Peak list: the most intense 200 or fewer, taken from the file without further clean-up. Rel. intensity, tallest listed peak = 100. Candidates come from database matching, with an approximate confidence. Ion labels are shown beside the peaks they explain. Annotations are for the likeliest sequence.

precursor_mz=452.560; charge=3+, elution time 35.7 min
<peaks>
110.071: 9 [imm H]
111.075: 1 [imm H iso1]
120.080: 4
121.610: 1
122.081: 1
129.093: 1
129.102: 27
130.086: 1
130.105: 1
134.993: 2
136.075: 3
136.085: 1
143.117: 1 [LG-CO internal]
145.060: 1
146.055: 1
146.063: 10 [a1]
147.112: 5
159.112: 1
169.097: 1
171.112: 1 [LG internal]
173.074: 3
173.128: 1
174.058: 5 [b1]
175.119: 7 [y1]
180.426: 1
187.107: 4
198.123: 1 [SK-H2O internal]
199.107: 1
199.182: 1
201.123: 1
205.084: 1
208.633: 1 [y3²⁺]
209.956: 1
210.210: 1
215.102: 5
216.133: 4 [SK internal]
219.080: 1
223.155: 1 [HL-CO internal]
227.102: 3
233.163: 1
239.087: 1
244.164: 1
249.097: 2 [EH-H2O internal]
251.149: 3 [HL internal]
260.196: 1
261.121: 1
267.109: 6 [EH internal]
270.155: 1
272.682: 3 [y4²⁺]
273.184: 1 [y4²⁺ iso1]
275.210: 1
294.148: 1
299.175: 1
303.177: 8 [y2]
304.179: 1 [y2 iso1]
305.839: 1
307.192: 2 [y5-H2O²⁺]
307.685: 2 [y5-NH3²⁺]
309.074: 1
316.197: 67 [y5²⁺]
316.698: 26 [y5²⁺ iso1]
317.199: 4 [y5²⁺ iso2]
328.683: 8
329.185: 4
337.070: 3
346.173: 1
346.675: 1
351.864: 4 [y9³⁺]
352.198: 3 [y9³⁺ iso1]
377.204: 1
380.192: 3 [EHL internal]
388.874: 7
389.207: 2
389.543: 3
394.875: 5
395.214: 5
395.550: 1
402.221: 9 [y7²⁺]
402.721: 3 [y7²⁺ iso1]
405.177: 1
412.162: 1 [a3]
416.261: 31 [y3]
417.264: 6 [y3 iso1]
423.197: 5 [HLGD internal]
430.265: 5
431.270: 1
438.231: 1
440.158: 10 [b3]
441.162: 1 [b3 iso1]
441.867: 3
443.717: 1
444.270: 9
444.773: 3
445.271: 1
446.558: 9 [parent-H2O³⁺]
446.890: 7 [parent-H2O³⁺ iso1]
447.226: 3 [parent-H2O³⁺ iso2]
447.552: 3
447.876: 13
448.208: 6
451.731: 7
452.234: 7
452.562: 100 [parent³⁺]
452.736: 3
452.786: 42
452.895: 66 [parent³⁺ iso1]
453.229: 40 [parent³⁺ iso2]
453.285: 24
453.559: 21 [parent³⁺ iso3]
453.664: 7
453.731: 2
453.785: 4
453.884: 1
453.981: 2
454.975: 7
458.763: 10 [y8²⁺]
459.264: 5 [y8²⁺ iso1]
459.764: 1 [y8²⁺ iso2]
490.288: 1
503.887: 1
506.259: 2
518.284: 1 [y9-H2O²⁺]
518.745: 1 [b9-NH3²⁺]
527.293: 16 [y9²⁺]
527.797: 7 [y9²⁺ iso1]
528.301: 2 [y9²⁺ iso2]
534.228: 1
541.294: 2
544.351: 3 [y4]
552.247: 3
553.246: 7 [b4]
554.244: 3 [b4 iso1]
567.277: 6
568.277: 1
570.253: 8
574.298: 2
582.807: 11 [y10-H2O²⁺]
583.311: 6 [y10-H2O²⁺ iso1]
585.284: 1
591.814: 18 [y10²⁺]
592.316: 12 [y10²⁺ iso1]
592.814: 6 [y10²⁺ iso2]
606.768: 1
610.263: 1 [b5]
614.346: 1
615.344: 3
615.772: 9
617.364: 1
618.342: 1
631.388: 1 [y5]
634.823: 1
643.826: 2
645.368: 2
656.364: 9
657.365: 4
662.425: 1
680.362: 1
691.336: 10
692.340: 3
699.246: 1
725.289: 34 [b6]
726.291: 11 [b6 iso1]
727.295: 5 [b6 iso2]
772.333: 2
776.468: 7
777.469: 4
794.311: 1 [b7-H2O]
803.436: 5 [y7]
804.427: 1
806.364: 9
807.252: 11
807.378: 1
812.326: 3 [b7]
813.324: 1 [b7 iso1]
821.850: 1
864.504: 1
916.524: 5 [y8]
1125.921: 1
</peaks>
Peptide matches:
* (ac)-MEHLGDSKLQR	very high
Modifications: acetylation on the N-terminus
Chemical formula: C56H94N18O19S
Theoretical neutral mass: 1354.6663 Da
Cleavages seen: 10 of 10
From protein: Zinc finger and SCAN domain-containing protein 31 (ZSCAN31, Q96LW9)
Protein's organism: Homo sapiens
Observed mass: 1354.658 Da
Residues whose order the peaks leave open: none

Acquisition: Sample source (organism): Homo sapiens. Note that fragmentation was by HCD.